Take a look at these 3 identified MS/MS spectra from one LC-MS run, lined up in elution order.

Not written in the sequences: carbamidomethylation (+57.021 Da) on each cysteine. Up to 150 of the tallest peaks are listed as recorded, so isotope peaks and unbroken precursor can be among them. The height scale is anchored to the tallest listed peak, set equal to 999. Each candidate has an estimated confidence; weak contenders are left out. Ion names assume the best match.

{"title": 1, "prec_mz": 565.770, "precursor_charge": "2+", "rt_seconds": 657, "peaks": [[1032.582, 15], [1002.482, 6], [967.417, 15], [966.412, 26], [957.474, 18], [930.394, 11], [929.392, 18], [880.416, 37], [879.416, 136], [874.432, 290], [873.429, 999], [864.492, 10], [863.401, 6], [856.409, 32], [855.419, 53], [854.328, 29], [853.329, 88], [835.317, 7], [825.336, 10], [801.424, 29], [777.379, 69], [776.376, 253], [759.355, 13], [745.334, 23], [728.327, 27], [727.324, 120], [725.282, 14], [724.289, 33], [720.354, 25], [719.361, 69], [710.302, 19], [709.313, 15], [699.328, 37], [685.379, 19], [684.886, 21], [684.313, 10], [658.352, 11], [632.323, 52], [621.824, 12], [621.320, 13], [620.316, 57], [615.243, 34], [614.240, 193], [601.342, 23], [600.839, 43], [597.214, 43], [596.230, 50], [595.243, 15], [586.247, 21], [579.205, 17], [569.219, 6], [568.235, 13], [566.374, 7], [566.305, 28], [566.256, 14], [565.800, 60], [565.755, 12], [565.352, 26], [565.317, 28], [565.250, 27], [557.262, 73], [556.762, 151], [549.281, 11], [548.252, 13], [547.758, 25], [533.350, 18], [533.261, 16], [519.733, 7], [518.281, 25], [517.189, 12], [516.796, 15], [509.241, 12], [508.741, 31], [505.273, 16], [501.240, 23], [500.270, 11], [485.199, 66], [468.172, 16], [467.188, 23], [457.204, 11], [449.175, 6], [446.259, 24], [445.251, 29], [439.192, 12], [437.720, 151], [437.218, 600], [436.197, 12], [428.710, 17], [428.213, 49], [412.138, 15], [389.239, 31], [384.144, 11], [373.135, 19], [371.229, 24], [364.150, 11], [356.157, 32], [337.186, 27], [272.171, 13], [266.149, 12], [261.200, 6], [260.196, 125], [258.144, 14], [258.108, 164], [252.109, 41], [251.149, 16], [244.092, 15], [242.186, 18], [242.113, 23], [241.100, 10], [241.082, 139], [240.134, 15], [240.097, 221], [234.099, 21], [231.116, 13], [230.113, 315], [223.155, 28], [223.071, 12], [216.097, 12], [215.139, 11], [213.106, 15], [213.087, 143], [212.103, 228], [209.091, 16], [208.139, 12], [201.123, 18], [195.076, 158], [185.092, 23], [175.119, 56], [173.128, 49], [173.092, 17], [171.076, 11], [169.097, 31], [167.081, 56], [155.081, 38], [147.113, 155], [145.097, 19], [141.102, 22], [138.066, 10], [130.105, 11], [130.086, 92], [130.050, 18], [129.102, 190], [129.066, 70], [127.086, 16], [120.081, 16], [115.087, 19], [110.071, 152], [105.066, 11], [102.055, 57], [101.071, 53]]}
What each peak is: y1 (147.11); y2 (260.20); y3 (389.24); y4 (518.28); y5 (632.32); y6 (719.36); y7 (776.38); y8 (873.43); y8(2+) (437.22); b2 (258.11); y1-H2O (129.10); y1-NH3 (130.09); y2-H2O (242.19); y3-H2O (371.23); y4-H2O (500.27); y7-NH3 (759.36); y8-H2O (855.42); y8-NH3 (856.41); y8-H2O(2+) (428.21); b2-H2O (240.10); b2-NH3 (241.08); b6-H2O (595.24); b6-NH3 (596.23); b7-H2O (724.29); b8-H2O (853.33); b9-H2O (966.41); a1 (101.07); a2 (230.11); precursor-H2O(2+) (556.76); internal-PG-CO (127.09); internal-PG (155.08); internal-NE-CO (216.10); internal-PGS (242.11); internal-NE (244.09); internal-PGSN (356.16); internal-NEE (373.14); internal-PGSNE (485.20); internal-PGSNEE (614.24); E immonium (102.06); y1-H2O isotope (130.11); a2 isotope (231.12); b2-H2O isotope (241.10); y2 isotope (261.20); y8(2+) isotope (437.72); precursor-H2O(2+) isotope (557.26); internal-PGSNEE isotope (615.24); y7 isotope (777.38); b8-H2O isotope (854.33); y8 isotope (874.43); b9-H2O isotope (967.42)
Plausible peptides:
* QEPGSNEEIK	99%
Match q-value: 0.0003

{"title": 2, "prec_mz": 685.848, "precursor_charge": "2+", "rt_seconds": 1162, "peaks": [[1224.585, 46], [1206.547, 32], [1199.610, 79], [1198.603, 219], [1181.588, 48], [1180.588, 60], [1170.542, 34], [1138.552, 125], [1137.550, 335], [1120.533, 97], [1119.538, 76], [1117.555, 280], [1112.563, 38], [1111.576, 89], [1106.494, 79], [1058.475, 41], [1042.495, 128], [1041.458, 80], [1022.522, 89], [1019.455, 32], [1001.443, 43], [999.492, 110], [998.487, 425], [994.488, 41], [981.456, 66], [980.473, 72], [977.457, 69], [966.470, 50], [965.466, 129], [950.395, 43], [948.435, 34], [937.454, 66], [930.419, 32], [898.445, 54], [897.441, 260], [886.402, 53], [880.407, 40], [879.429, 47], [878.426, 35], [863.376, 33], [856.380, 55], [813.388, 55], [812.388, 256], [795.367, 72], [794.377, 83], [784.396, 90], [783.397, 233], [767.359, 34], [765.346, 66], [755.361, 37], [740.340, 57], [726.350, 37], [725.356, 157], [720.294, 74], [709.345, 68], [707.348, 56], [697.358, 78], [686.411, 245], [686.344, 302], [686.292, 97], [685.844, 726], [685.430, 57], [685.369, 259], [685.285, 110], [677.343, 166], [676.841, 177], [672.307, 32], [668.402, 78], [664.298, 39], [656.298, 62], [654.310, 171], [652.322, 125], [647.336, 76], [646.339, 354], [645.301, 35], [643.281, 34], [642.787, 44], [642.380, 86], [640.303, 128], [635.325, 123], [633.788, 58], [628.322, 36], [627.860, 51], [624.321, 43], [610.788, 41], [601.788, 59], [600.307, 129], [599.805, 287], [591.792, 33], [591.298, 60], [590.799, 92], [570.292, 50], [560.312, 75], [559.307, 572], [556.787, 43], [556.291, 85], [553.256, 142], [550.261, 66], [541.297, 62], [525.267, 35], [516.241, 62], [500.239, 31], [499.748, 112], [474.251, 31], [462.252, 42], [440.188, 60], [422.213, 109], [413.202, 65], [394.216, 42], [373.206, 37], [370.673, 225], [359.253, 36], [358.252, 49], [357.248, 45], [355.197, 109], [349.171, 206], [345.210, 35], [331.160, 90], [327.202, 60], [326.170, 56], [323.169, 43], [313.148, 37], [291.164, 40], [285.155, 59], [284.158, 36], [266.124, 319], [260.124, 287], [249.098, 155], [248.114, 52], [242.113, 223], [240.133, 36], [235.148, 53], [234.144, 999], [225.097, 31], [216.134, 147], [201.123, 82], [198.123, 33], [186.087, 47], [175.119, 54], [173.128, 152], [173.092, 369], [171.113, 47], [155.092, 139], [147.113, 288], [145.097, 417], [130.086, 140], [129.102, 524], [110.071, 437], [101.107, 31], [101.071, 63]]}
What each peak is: y1 (147.11); y2 (234.14); y3 (349.17); y4 (462.25); y5 (559.31); y6 (646.34); y7 (783.40); y8 (897.44); y9 (998.49); y9(2+) (499.75); y10 (1111.58); y10(2+) (556.29); y11 (1198.60); y11(2+) (599.81); y12(2+) (635.33); b2 (173.09); b3 (260.12); b4 (373.21); b5 (474.25); b7 (725.36); b8 (812.39); b10 (1022.52); b11 (1137.55); b12 (1224.59); y1-H2O (129.10); y1-NH3 (130.09); y2-H2O (216.13); y3-H2O (331.16); y5-H2O (541.30); y8-H2O (879.43); y8-NH3 (880.41); y9-H2O (980.47); y9-NH3 (981.46); y11-H2O (1180.59); y11-H2O(2+) (590.80); b3-H2O (242.11); b4-H2O (355.20); b6-H2O (570.29); b7-H2O (707.35); b8-H2O (794.38); b8-NH3 (795.37); b11-H2O (1119.54); b11-NH3 (1120.53); a2 (145.10); a4 (345.21); a7 (697.36); a8 (784.40); precursor-H2O(2+) (676.84); precursor(2+) (685.84); internal-SL-CO (173.13); internal-SL (201.12); internal-HS (225.10); internal-PLD (326.17); internal-SPLD (413.20); internal-TNHS (440.19); K immonium (101.11); H immonium (110.07); y2 isotope (235.15); y5 isotope (560.31); y11-H2O(2+) isotope (591.30); y11(2+) isotope (600.31); precursor-H2O(2+) isotope (677.34); precursor(2+) isotope (686.34); b8 isotope (813.39); y8 isotope (898.45); y9 isotope (999.49); b11 isotope (1138.55); y11-H2O isotope (1181.59); y11 isotope (1199.61)
Plausible peptides:
* TASLTNHSPLDSK	99%
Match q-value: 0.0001

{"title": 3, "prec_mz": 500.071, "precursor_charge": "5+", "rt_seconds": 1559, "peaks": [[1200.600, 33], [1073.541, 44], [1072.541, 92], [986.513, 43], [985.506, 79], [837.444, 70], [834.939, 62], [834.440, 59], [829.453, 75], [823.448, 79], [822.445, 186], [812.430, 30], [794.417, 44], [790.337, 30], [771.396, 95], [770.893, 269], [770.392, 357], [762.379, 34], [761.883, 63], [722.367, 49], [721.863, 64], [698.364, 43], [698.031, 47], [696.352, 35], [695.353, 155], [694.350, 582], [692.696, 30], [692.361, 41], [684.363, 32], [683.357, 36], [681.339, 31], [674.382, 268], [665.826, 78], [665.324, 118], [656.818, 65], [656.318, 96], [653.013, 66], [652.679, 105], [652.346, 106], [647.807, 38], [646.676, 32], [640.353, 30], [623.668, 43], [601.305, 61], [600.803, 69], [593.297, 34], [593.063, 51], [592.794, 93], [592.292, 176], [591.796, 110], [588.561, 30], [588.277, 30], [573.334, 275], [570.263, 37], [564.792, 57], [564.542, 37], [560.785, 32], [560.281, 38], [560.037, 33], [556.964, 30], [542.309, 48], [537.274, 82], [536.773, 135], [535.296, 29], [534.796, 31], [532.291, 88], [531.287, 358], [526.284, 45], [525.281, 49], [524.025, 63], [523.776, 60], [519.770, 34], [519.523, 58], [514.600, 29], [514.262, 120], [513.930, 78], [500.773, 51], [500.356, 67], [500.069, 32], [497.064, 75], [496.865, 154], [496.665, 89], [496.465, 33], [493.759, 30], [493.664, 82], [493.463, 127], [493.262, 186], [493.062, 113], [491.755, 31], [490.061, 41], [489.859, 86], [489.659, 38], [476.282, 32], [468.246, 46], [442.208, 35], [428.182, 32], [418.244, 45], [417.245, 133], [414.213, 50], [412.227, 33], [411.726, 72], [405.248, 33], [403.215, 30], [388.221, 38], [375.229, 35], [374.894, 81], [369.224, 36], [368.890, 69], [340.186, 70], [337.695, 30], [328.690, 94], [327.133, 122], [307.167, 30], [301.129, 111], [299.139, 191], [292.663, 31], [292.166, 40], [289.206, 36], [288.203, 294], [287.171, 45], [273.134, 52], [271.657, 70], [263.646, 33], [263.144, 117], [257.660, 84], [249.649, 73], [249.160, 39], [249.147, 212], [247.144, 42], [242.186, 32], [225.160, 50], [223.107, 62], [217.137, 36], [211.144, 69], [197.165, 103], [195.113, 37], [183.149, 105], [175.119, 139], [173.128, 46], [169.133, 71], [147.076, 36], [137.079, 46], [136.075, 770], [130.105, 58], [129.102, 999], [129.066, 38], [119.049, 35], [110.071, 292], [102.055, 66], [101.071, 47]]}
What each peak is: y1 (175.12); y2 (288.20); y3 (417.25); y4 (531.29); y5 (694.35); y6 (822.45); y6(2+) (411.73); y7 (985.51); y7(2+) (493.26); y8 (1072.54); y8(2+) (536.77); y9 (1200.60); y9(2+) (600.80); y10(2+) (665.32); y11(2+) (721.86); y12(2+) (770.39); y12(3+) (513.93); y13(2+) (834.44); y16(3+) (652.35); y17(3+) (698.03); b2 (242.19); b3 (405.25); b4 (542.31); b4(2+) (271.66); b7 (829.45); y4-NH3 (514.26); y6-NH3(2+) (403.22); y9-H2O(2+) (591.80); y9-NH3(2+) (592.29); y10-H2O(2+) (656.32); y12-NH3(2+) (761.88); b2-NH3 (225.16); b3-NH3 (388.22); b4-NH3 (525.28); b4-NH3(2+) (263.14); b7-NH3 (812.43); b11-NH3(2+) (640.35); precursor-H2O(5+) (496.47); precursor-NH3(5+) (496.67); precursor(5+) (500.07); internal-PL-CO (183.15); internal-PL (211.14); internal-YH-CO (273.13); internal-YK (292.17); internal-YH (301.13); internal-PLE (340.19); internal-IYH (414.21); internal-PLEQ (468.25); Q immonium (101.07); E immonium (102.06); H immonium (110.07); Y immonium (136.08); Y immonium isotope (137.08); b4-NH3(2+) isotope (263.65); y2 isotope (289.21); y6(2+) isotope (412.23); y3 isotope (418.24); y7(2+) isotope (493.76); precursor-NH3(5+) isotope (496.87); precursor-NH3(5+) 2nd isotope (497.06); y4 isotope (532.29); y8(2+) isotope (537.27); y9-NH3(2+) isotope (592.79); y9-NH3(2+) 2nd isotope (593.30); y9(2+) isotope (601.31); y16(3+) isotope (652.68); y16(3+) 2nd isotope (653.01); y10-H2O(2+) isotope (656.82); y10(2+) isotope (665.83); y5 isotope (695.35); y5 2nd isotope (696.35); y17(3+) isotope (698.36); y11(2+) isotope (722.37); y12-NH3(2+) isotope (762.38); y12(2+) isotope (770.89); y12(2+) 2nd isotope (771.40); y6 isotope (823.45); y13(2+) isotope (834.94); y7 isotope (986.51); y8 isotope (1073.54)
Plausible peptides:
* KIYHSSIKPLEQSYKYNELR	99%
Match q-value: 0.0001

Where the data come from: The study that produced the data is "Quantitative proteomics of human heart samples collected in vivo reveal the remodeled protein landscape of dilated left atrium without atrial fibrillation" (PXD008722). Origin (species): Homo sapiens. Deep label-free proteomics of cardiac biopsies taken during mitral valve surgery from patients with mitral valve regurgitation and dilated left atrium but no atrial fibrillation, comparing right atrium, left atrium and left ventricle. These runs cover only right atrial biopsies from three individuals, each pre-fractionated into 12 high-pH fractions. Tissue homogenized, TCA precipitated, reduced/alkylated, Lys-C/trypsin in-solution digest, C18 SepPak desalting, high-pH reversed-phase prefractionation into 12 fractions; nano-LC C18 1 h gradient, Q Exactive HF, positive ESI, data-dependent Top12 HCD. Conditions of this sample: material: right atrium biopsy; clinical group: mitral valve regurgitation; fraction: 3. The protease used was trypsin. Spectra were acquired by HCD fragmentation.